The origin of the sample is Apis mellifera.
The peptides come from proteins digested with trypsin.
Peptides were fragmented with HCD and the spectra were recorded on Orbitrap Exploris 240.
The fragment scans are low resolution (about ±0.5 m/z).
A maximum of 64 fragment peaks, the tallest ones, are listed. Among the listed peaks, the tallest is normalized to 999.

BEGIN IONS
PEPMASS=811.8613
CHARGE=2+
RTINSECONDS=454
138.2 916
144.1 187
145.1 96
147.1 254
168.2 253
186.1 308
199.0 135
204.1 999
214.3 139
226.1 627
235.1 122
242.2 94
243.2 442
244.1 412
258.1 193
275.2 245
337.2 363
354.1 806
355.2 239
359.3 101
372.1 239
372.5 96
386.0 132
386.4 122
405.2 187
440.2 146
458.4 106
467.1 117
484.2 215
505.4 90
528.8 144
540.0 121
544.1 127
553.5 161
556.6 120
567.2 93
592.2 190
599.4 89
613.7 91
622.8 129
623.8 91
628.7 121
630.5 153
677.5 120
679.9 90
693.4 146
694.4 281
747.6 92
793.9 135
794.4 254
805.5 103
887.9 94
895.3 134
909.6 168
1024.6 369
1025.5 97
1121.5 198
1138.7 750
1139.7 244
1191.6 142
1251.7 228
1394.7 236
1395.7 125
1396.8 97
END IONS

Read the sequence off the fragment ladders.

For precursor m/z 811.8613 and charge 2+: neutral mass 1621.708 Da.

The y series goes from the C-terminus, and its starting value is water plus a proton (19.018):
y1 147.1: +128.1 = K/Q
y2 275.2: +128.1 = K/Q
y4 505.4: +230.2 = a gap that may be D + D, or E + T, or M + V (this step gives no order)
y5 592.2: +86.8 = S
y6 693.4: +101.2 = T
y7 794.4: +101.0 = T
y8 909.6: +115.2 = D
y9 1024.6: +115.0 = D
y10 1138.7: +114.1 = N
y11 1251.7: +113.0 = L/I
Gap from the last y ion to MH+: 371.0 = an open gap

The b-ion series, read from the N-terminus, with a start of 1.007 (one proton):
b(n) 372.1: +371.1 = an open gap
b(n) 599.4: +227.3 = a gap that may be A + R, or K/Q + V, or L/I + N (this step gives no order)

From these steps alone: [371.1 Da]LNDDTTS[230.2 Da](K/Q)(K/Q). L = Leu or Ile.

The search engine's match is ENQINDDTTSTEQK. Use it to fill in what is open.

Gap 371.1 -> ENQ (371.144)
Gap 230.2 -> TE (230.090)
Its calculated mass is 1621.707 Da, and the precursor gives 1621.708.

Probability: 99%
Peak assignments: 147.1 [y1], 226.1 [b2-H2O], 258.1 [y2-NH3], 275.2 [y2], 354.1 [b3-H2O], 372.1 [b3], 467.1 [b4-H2O], 505.4 [y4], 592.2 [y5], 599.4 [b5], 693.4 [y6], 747.6 [y13^2+], 794.4 [y7], 909.6 [y8], 1024.6 [y9], 1025.5 [y9 iso1], 1121.5 [y10-NH3], 1138.7 [y10], 1139.7 [y10 iso1], 1251.7 [y11]